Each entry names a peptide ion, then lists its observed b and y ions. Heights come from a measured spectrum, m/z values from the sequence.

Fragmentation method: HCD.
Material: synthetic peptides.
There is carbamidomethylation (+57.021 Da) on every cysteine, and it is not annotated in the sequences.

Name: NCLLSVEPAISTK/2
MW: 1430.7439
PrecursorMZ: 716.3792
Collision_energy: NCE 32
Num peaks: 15
147.113 4 y(1)
248.160 4 y(2)
275.081 100 b(2)
335.193 25 y(3)
388.165 80 b(3)
448.277 10 y(4)
501.249 6 b(4)
519.314 2 y(5)
588.281 2 b(5)
616.366 67 y(6)
745.409 20 y(7)
844.477 16 y(8)
931.509 59 y(9)
1044.594 39 y(10)
1157.678 16 y(11)

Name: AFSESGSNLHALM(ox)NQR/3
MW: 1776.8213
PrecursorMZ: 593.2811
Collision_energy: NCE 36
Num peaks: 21
175.119 17 y(1)
219.113 62 b(2)
303.178 7 y(2)
306.145 10 b(3)
417.220 16 y(3)
443.222 31 y(7)(2+)
499.764 7 y(8)(2+)
551.252 5 b(11)(2+)
556.785 7 y(9)(2+)
564.256 15 y(4)
600.301 8 y(10)(2+)
628.812 15 y(11)(2+)
672.328 41 y(12)(2+)
677.340 33 y(5)
736.849 8 y(13)(2+)
748.377 100 y(6)
780.365 38 y(14)(2+)
885.436 47 y(7)
998.520 10 y(8)
1112.563 4 y(9)
1343.648 3 y(12)

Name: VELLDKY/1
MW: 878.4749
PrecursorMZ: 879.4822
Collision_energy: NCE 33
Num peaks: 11
182.081 2 y(1)
229.118 100 b(2)
310.176 36 y(2)
342.202 99 b(3)
425.203 26 y(3)
455.286 6 b(4)
538.287 11 y(4)
570.313 10 b(5)
651.371 15 y(5)
698.408 3 b(6)
780.414 3 y(6)

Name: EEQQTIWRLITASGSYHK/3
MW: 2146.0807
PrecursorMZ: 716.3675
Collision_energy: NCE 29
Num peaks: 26
147.113 13 y(1)
259.092 11 b(2)
284.172 11 y(2)
339.664 3 y(6)(2+)
375.182 3 y(7)(2+)
387.151 8 b(3)
425.706 13 y(8)(2+)
482.248 5 y(9)(2+)
515.210 3 b(4)
536.265 24 b(8)(2+)
591.289 16 y(5)
592.807 13 b(9)(2+)
616.257 3 b(5)
616.841 18 y(11)(2+)
678.321 26 y(6)
709.881 68 y(12)(2+)
749.358 26 y(7)
766.423 42 y(13)(2+)
816.946 61 y(14)(2+)
850.405 100 y(8)
880.976 53 y(15)(2+)
915.421 8 b(7)
945.005 37 y(16)(2+)
963.489 13 y(9)
1076.573 5 y(10)
1184.606 8 b(9)

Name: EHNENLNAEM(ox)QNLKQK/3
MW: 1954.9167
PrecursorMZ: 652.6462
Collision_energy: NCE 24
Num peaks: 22
147.113 13 y(1)
267.109 57 b(2)
275.171 17 y(2)
381.152 7 b(3)
403.266 7 y(3)
453.247 10 y(7)(2+)
517.769 7 y(8)(2+)
553.287 10 y(9)(2+)
610.309 37 y(10)(2+)
630.393 3 y(5)
666.851 7 y(11)(2+)
720.794 3 b(12)(2+)
723.872 7 y(12)(2+)
737.321 7 b(6)
758.452 7 y(6)
777.336 7 b(13)(2+)
788.393 17 y(13)(2+)
845.415 100 y(14)(2+)
851.364 7 b(7)
905.413 13 b(15)(2+)
905.487 10 y(7)
1034.530 10 y(8)

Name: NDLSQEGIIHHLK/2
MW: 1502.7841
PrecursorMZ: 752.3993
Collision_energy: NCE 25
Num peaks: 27
147.113 11 y(1)
230.077 39 b(2)
260.197 21 y(2)
343.161 58 b(3)
397.256 38 y(3)
430.193 19 b(4)
534.315 51 y(4)
537.806 8 y(9)(2+)
558.252 7 b(5)
581.322 37 y(10)(2+)
622.805 9 b(11)(2+)
637.864 100 y(11)(2+)
647.399 44 y(5)
679.347 39 b(12)(2+)
687.294 17 b(6)
695.378 29 y(12)(2+)
760.483 11 y(6)
817.504 61 y(7)
857.400 17 b(8)
946.547 43 y(8)
970.484 10 b(9)
1074.605 27 y(9)
1107.543 22 b(10)
1161.637 80 y(10)
1244.602 18 b(11)
1274.722 9 y(11)
1357.686 12 b(12)

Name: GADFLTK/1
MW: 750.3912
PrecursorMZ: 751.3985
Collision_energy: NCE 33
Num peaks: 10
129.066 8 b(2)
147.113 25 y(1)
244.093 100 b(3)
248.160 80 y(2)
361.245 42 y(3)
391.161 61 b(4)
504.245 31 b(5)
508.313 39 y(4)
605.293 19 b(6)
623.340 11 y(5)

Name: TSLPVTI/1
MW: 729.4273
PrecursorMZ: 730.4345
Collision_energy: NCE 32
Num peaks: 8
132.102 2 y(1)
189.087 5 b(2)
302.171 2 b(3)
332.218 20 y(3)
399.224 69 b(4)
429.271 7 y(4)
542.355 100 y(5)
599.340 7 b(6)

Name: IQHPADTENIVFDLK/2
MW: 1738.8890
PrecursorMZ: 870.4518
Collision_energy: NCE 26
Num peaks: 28
147.113 6 y(1)
242.150 9 b(2)
260.197 18 y(2)
375.224 8 y(3)
379.209 100 b(3)
503.733 2 b(9)(2+)
522.292 12 y(4)
547.299 2 b(5)
560.275 2 b(10)(2+)
621.361 7 y(5)
662.326 7 b(6)
681.351 17 y(12)(2+)
683.344 2 b(12)(2+)
734.445 2 y(6)
749.880 99 y(13)(2+)
797.399 2 b(14)(2+)
813.910 5 y(14)(2+)
848.488 4 y(7)
892.416 2 b(8)
1006.459 5 b(9)
1078.578 9 y(9)
1119.543 8 b(10)
1218.611 10 b(11)
1264.642 11 y(11)
1361.695 86 y(12)
1365.680 2 b(12)
1480.707 6 b(13)
1498.754 8 y(13)